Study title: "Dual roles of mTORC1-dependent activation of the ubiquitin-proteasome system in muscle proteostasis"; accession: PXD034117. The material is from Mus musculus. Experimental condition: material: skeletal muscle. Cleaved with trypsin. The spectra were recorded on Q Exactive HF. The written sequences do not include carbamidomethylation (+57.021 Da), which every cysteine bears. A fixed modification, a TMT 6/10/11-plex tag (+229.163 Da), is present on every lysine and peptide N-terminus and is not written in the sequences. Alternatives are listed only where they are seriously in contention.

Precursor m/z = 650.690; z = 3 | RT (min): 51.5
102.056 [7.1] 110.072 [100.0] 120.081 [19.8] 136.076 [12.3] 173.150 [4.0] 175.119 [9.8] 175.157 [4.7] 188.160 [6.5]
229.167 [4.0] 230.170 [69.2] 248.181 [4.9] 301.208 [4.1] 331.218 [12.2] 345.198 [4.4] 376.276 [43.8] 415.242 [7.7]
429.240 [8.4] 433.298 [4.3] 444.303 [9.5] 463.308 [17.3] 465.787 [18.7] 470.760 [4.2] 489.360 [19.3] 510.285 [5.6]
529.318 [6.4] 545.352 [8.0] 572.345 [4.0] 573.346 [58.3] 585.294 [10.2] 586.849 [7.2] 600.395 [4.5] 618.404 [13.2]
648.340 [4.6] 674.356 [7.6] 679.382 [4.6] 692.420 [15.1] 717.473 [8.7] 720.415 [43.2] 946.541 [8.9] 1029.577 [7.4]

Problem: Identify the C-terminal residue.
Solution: It is lysine (K).

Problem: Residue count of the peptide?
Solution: A total of 13 residues.

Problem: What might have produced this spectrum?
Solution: TIEFHM[Oxidation]GGDVELK
Match probability: 99%

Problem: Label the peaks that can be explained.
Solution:
  102.056 immonium E
  110.072 immonium H
  120.081 immonium F
  230.170 tag ion
  331.218 b1
  376.276 y1
  429.240 b5^2
  444.303 b2
  489.360 y2
  545.352 a3
  573.346 b3
  600.395 y3-18
  618.404 y3
  692.420 a4
  717.473 y4
  720.415 b4
  946.541 y7
  1029.577 y8-64

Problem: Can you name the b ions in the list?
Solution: b1, b2, b3, b4 and b5.

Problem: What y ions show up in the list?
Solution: y1, y2, y3, y4 and y7.

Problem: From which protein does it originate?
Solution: Beta-sarcoglycan (Sgcb, P82349), residues 240 to 252 (other genes whose proteins hold it: 1).

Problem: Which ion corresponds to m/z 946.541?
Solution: m/z: 946.541 | Ion: y7 | Description: the last 7 residues (GGDVELK), charge 1+